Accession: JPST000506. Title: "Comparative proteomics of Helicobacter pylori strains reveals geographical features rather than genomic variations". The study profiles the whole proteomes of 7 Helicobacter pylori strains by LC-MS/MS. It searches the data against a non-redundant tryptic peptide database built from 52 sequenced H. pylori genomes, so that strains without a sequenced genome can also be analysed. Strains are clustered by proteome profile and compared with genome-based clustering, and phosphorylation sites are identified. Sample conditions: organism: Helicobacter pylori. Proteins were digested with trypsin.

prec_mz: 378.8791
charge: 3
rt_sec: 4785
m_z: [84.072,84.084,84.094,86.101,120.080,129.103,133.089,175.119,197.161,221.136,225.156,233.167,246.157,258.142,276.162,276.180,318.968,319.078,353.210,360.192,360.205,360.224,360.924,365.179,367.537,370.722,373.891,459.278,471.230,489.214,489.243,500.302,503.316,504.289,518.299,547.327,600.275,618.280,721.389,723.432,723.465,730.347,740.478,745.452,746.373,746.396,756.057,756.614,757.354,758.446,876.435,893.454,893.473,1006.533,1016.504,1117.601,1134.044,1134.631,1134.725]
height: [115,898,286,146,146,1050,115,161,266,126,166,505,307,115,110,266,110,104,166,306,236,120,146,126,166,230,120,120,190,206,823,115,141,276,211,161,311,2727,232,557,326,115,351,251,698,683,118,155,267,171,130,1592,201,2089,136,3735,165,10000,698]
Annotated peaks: {"y_1 +R": 175.119, "y_2 +A": 246.157, "y_3 +N": 360.205, "y_4 +E": 489.243, "y_5 +E": 618.280, "y_6 +K": 746.373, "y_7 +F": 893.454, "y_8 +L": 1006.533, "y_4-H2O": 471.230, "y_5-H2O": 600.275, "y_6-NH3^2": 365.179, "y_7-NH3": 876.435, "b_2-NH3": 225.156, "prec": 1134.631, "int(LFKE)": 518.299, "K-NH3 immonium": 84.084, "F immonium": 120.080}
Peptide call: KLFKEENAR
Est. probability: 99%
Other candidates: -
PTMs: none
Molecular formula: C50H83N15O15
Bonds covered: 8 of 8
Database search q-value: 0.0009
Protein: Bifunctional DNA-directed RNA polymerase subunit beta-beta' (rpoBC, O25806)
Protein positions: 2793-2801
Protein's organism: Helicobacter pylori
Observed mass: 1133.615 Da
Order not shown by the fragments: none